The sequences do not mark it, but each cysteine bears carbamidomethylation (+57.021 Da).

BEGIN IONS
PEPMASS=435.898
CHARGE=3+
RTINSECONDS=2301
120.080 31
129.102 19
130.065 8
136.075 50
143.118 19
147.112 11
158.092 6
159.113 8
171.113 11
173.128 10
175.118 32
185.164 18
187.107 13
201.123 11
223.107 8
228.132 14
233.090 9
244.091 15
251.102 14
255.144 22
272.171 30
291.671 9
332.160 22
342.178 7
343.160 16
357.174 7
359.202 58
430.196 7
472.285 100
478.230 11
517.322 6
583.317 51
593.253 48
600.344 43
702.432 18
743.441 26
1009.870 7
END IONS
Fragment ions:
y1 +R 175.12
y2 +P 272.17
y3 +S 359.20
y4 +L 472.29
y5 +Q 600.34
b2 +YS 251.10
b4 +VQ 478.23
b5 +D 593.25
y1-NH3 158.09
y2-NH3 255.14
y3-NH3 342.18
y4-NH3++ 228.13
y5-NH3 583.32
y5-H2O++ 291.67
b2-H2O 233.09
b3-H2O 332.16
a2 223.11
internal-SV-CO 159.11
internal-LS-CO 173.13
internal-SV 187.11
internal-LS 201.12
internal-QD 244.09
internal-VQD 343.16
internal-QDL 357.17
Imm-Y 136.08
Interpretation: YSVQDLQLSPR (confident)
PTMs: none; Molecular formula: C57H92N16O19; Calculated mass: 1304.6725 Da; Protein match: Eukaryotic translation initiation factor 3 subunit I (eif-3.I, Q965S8); Location: 191-201; Organism: Caenorhabditis elegans; Residues the ladder does not order: Y1-S2, V3-Q4

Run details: The sample was obtained from Caenorhabditis elegans. Sample details: material: embryos; treatment: heat stress (26 °C); extract: GFP-Trap immunoprecipitation. Digest: trypsin. The measurements used Orbitrap Exploris 480 as the mass spectrometer and HCD for fragmentation.